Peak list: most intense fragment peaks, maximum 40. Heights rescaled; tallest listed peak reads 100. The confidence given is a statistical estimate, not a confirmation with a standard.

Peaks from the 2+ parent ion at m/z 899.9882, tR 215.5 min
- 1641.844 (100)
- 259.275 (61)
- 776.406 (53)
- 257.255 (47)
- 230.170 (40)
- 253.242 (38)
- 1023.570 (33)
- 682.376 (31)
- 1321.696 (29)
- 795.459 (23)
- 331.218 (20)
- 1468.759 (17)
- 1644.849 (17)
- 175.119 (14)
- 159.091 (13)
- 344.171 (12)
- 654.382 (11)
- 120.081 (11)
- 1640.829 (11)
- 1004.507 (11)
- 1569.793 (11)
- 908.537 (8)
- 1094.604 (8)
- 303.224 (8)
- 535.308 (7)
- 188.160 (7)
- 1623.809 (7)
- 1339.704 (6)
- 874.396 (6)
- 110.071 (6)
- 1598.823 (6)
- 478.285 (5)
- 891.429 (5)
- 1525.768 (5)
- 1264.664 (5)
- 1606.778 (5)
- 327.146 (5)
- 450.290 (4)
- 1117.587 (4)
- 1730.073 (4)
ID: (+229.16)-TFGFLLDATSGVWR
Probability: 0.99
Modifications: a TMT 6/10/11-plex tag on the N-terminus
Calculated mass: 1797.9617 Da
Precursor error: +0.1 ppm
Explained intensity: 54%
Observed mass: 1797.962 Da
Order not fixed by the main ion series: T9-G11, V12-W13
Assignments:
- 1641.844 (100) (none)
- 259.275 (61) (none)
- 776.406 (53) (y7+)
- 257.255 (47) (none)
- 230.170 (40) (whole tag)
- 253.242 (38) (none)
- 1023.570 (33) (b7+)
- 682.376 (31) (b4+)
- 1321.696 (29) (y12+)
- 795.459 (23) (b5+)
- 331.218 (20) (b1+)
- 1468.759 (17) (y13+)
- 1644.849 (17) (none)
- 175.119 (14) (y1+)
- 159.091 (13) (immonium W)
- 344.171 (12) (y2-NH3+)
- 654.382 (11) (a4+)
- 120.081 (11) (immonium F)
- 1640.829 (11) (none)
- 1004.507 (11) (y9+)
- 1569.793 (11) (none)
- 908.537 (8) (b6+)
- 1094.604 (8) (b8+)
- 303.224 (8) (a1+)
- 535.308 (7) (b3+)
- 188.160 (7) (none)
- 1623.809 (7) (none)
- 1339.704 (6) (b11+)
- 874.396 (6) (y8-NH3+)
- 110.071 (6) (none)
- 1598.823 (6) (none)
- 478.285 (5) (b2+)
- 891.429 (5) (y8+)
- 1525.768 (5) (none)
- 1264.664 (5) (y11+)
- 1606.778 (5) (none)
- 327.146 (5) (none)
- 450.290 (4) (a2+)
- 1117.587 (4) (y10+)
- 1730.073 (4) (none)

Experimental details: The sample material stems from Mytilus galloprovincialis. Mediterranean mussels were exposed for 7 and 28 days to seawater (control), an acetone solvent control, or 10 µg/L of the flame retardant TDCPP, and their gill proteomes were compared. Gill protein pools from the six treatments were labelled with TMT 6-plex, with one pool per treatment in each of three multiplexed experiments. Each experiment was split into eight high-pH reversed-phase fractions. Experimental condition: run type: fraction series; material: gills; mixed conditions: control, solvent control (acetone) and TDCPP 10 µg/L at 7 and 28 days; extract: high pH reversed-phase peptide fraction; fraction: fraction 8. The digestion used trypsin. Which instrument? LTQ Orbitrap Elite.